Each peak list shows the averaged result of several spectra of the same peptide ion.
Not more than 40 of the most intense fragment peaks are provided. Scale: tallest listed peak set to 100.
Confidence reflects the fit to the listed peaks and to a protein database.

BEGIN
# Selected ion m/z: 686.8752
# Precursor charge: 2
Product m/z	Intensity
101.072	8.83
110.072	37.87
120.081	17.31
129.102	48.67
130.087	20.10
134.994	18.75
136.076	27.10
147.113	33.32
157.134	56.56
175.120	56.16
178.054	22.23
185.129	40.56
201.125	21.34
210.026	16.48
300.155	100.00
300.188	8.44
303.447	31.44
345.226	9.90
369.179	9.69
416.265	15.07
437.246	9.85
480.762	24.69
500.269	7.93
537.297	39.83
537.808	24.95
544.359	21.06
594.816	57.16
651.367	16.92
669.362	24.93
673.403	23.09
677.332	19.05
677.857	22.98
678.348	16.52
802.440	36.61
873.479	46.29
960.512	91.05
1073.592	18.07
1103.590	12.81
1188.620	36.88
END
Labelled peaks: y1 (175.120), y3 (345.226), y4 (416.265), y5 (544.359), y6 (673.403), y7 (802.440), y8 (873.479), y8^2 (437.246), y9 (960.512), y9^2 (480.762), y10 (1073.592), y10^2 (537.297), y11 (1188.620), y11^2 (594.816), y12^2 (651.367), b2 (185.129), b3 (300.155), b5 (500.269), a2 (157.134), int LS (201.125), y10^2 isotope (537.808)
Peptide: ALDLSAEEKAAVR
Match probability: 99%
Modifications: none
Chemical formula: C58H101N17O21
Theoretical neutral mass: 1371.7358 Da
Residues whose order the peaks leave open: A11-V12

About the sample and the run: Source organism: Escherichia coli. Acquired with HCD fragmentation.